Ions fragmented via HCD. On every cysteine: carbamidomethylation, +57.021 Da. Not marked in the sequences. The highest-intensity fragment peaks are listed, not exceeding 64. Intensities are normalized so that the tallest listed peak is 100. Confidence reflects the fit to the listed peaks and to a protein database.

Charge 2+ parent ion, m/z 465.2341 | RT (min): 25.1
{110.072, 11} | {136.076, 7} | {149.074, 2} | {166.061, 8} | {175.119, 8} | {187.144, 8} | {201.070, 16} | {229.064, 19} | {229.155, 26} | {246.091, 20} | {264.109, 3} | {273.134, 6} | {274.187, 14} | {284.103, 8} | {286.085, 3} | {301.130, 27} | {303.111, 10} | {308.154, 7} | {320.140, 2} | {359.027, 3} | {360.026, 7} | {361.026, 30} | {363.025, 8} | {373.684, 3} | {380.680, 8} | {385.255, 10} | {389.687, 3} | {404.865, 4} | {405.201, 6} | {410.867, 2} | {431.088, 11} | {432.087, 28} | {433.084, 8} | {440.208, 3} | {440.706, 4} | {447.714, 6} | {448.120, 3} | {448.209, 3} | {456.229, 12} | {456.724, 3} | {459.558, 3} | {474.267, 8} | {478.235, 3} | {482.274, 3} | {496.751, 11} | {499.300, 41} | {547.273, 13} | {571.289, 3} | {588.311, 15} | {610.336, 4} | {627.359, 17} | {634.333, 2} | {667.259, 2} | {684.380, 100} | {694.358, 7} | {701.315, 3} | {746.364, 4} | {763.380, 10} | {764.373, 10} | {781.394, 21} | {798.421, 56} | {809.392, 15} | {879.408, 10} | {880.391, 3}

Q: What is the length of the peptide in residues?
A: 8 residues.

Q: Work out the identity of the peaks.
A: 229.155 -> y2 +PL; 385.255 -> y3 +R; 499.300 -> y4 +N; 627.359 -> y5 +Q; 684.380 -> y6 +G; 798.421 -> y7 +N; 246.091 -> b2 +MN; 303.111 -> b3 +G; 701.315 -> b6 +QNR; 482.274 -> y4-NH3; 610.336 -> y5-NH3; 781.394 -> y7-NH3; 229.064 -> b2-NH3; 286.085 -> b3-NH3; 456.229 -> prec-H2O 2+; 456.724 -> prec-NH3 2+

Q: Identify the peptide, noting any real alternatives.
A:
1) MNGQNRPL, 0.99